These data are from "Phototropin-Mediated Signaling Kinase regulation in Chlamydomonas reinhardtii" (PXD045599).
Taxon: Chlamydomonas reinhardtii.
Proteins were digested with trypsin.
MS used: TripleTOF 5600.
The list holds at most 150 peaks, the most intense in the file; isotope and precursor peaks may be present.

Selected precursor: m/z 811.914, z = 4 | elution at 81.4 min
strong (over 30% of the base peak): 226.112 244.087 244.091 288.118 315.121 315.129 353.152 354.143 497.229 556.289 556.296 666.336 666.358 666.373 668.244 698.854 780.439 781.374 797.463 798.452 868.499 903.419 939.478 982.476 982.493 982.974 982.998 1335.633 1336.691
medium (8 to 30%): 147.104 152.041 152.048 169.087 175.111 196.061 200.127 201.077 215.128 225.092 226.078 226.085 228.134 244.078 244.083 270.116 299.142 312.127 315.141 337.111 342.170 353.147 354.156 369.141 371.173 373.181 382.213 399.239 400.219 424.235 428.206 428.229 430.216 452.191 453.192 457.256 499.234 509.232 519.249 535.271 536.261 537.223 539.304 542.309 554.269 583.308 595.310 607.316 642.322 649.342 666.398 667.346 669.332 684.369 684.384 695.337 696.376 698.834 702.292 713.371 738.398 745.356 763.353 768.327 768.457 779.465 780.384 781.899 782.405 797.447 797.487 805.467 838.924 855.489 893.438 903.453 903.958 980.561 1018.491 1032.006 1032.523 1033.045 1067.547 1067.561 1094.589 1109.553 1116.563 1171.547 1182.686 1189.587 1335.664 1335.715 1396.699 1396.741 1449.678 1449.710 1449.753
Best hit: QNQVTILANEAVSAENINPEEAKDAFETAK
Est. probability: 0.90
Mods: none; Chemical formula: C138H222N38O52; Explained intensity: 27%; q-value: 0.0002; Organism: Chlamydomonas reinhardtii; Observed mass: 3243.627 Da; Residues the ladder does not order: Q1-Q3, V4-I6, N9-A11, S13-A14, P19-E20, E21-K23, F26-K30
Interpreted peaks:
- 226.09: b(2)-17
- 288.12: int(SAE)
- 315.13: int(ANE)
- 353.15: b(3)-18
- 354.14: b(3)-17
- 354.16: b(3)-18 M+1
- 371.17: b(3)
- 554.27: b(5)-17
- 595.31: y(5)
- 666.34: y(6)
- 666.36: b(6)-18
- 684.37: b(6)
- 763.35: y(7)-18
- 780.44: b(7)-17
- 781.37: y(7)
- 781.90: y(14)^2
- 782.41: y(14)^2 M+1
- 797.45: b(7)
- 838.92: y(15)^2
- 868.50: b(8)
- 903.42: y(16)^2
- 982.48: y(18)^2
- 982.97: y(18)^2 M+1
- 1032.01: y(19)^2
- 1109.55: y(10)
- 1335.63: y(12)
- 1449.68: y(13)